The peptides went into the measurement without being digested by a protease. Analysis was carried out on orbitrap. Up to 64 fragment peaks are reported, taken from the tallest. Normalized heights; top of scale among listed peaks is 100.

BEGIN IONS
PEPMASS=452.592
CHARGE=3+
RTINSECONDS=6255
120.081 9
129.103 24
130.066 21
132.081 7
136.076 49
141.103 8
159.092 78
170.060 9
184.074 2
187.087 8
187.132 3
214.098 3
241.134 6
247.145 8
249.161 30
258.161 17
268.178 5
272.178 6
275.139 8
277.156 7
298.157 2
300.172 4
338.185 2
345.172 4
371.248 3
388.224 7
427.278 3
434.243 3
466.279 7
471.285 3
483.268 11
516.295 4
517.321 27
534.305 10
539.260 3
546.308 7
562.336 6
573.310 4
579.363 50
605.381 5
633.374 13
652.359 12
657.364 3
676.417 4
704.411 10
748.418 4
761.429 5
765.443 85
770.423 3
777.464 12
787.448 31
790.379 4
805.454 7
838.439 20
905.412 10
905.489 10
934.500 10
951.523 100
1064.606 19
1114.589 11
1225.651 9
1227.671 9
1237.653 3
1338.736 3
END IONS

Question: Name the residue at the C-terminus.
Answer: Leucine or isoleucine [L/I].

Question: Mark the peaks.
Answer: 951.52: y6, 765.44: y5, 159.09: imm. W, 579.36: y4, 136.08: imm. Y, 1064.61: y7, 934.50: y6-NH3, 1227.67: y8, 275.14: b2-NH3, 388.22: b3-NH3, 277.16: y2-H2O, 562.34: y4-NH3, 272.18: LW-CO internal, 300.17: LW internal, 748.42: y5-NH3, 657.36: WWKR internal, 471.29: WKR internal, 434.24: y3-NH3

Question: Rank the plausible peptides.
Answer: KYLWWKRYL, 99%

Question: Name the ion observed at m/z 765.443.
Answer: The m/z 765.443 peak is y5, meaning the last 5 residues (WKRYL), charge 1+.

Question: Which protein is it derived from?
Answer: Very long chain fatty acid elongase 4 (ELOVL4, Q9GZR5), residues 210 to 218.